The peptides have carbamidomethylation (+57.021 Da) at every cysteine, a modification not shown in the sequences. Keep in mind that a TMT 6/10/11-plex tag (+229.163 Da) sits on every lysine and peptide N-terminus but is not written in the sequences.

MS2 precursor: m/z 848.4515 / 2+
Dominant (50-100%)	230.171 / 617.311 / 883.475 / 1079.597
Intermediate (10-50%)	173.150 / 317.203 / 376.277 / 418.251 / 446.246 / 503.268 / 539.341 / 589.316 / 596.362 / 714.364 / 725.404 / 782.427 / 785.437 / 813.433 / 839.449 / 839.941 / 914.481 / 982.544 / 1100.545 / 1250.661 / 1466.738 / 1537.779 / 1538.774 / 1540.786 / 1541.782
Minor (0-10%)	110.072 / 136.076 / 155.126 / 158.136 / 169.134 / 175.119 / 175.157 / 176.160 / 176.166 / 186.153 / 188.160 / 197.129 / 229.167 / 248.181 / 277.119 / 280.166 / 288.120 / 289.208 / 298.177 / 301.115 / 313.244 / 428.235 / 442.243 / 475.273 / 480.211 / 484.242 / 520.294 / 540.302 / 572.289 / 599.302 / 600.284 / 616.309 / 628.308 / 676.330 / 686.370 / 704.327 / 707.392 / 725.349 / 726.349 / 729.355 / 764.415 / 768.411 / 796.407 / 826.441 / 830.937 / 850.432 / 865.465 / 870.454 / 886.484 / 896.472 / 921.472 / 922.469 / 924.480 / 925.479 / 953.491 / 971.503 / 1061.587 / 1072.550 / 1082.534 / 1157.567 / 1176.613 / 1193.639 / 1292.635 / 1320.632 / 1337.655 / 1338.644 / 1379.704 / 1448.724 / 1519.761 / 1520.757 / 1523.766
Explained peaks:
ion	m/z
y1+	376.28
y2+	539.34
y3+	596.36
y4+	725.40
y5+	782.43
y6+	883.48
y6++	442.24
y7+	982.54
y8+	1079.60
y8++	540.30
y9+	1193.64
y10+	1250.66
y11+	1379.70
b1+	317.20
b2+	446.25
b3+	503.27
b4+	617.31
b5+	714.36
b6+	813.43
b7+	914.48
b8+	971.50
b9+	1100.55
b10+	1157.57
b11+	1320.63
y4-H2O+	707.39
y5-H2O+	764.42
y6-H2O+	865.47
y8-H2O+	1061.59
y9-NH3+	1176.61
b2-H2O+	428.24
b4-H2O+	599.30
b4-NH3+	600.28
b6-NH3+	796.41
b7-H2O+	896.47
b8-H2O+	953.49
b9-H2O+	1082.53
a1+	289.21
a2+	418.25
a3+	475.27
a4+	589.32
a5+	686.37
a6+	785.44
a7+	886.48
a9+	1072.55
a11+	1292.64
parent-H2O++	839.45
parent-NH3++	839.94
internal PV-CO	169.13
internal PV	197.13
internal PVT-H2O	280.17
internal TGE	288.12
internal PVT	298.18
internal EGN	301.12
internal PVTGE	484.24
imm. Y	136.08
cleaved tag	230.17
Possible identities:
1) SEGNPVTGEGYK	very strong, 99%
Modified residues: only the fixed ones | Calculated mass: 1694.8881 Da | Error: +0.2 ppm | Cleavages seen: 11 of 11 | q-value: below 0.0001 | Observed mass: 1694.888 Da | Residues the ladder does not order: none

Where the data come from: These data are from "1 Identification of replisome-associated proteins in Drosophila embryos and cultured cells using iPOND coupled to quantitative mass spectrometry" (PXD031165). The analysed material came from Drosophila melanogaster. Recorded for this sample: extract: iPOND streptavidin pull-down of EdU-labelled nascent chromatin; multiplexed conditions: EdU pulse and thymidine chase replicates. Enzymatic digestion was performed using trypsin. The spectra were recorded with HCD fragmentation.